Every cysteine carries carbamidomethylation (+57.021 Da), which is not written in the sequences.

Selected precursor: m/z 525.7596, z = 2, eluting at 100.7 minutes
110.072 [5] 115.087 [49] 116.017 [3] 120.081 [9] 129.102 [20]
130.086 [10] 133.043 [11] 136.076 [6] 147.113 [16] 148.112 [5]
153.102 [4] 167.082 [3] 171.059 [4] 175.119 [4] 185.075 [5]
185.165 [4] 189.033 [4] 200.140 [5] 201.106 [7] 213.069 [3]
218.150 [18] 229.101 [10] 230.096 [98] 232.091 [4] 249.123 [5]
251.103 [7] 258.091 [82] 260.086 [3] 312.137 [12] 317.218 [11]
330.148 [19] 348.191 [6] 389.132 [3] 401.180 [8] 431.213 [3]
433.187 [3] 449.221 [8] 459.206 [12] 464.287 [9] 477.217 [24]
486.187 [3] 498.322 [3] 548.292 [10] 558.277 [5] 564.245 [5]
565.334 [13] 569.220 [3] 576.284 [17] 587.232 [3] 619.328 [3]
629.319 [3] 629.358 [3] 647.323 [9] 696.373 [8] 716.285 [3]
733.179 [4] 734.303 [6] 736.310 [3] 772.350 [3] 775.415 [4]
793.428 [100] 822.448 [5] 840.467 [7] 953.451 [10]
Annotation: immonium F (120.081) | y1-H2O (129.102) | y1-NH3 (130.086) | immonium C(cam) (133.043) | y1 (147.113) | y2-H2O (200.140) | internal PM-CO (201.106) | y2 (218.150) | internal PM (229.101) | a2 (230.096) | internal TF (249.123) | b2 (258.091) | internal PMT-H2O (312.137) | y3 (317.218) | internal PMT (330.148) | internal TFV (348.191) | internal CPM (389.132) | y4 (464.287) | internal PMTF (477.217) | b4 (486.187) | y5 (565.334) | b5-H2O (569.220) | internal PMTFV (576.284) | b5 (587.232) | internal PMTFVA (647.323) | y6 (696.373) | b6-H2O (716.285) | b6 (734.303) | y7-H2O (775.415) | y7 (793.428) | y8 (953.451)
Likeliest peptide: PCPMTFVAK
Conf.: 99%
Mods: only the fixed ones
Formula: C47H75N11O12S2
Theoretical neutral mass: 1049.5038 Da
Error: +0.8 ppm
Explained intensity: 73%
Protein match: ATP-dependent RNA helicase DHX30 (DHX30, Q7L2E3)
Location: 285-293
Protein's organism: Homo sapiens
Measured neutral mass: 1049.505 Da

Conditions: Sampled organism(s): Homo sapiens. Conditions of this sample: strain: HEK293T; material: cells; method: Q Exactive, data-dependent MS/MS. Fragmentation used: HCD.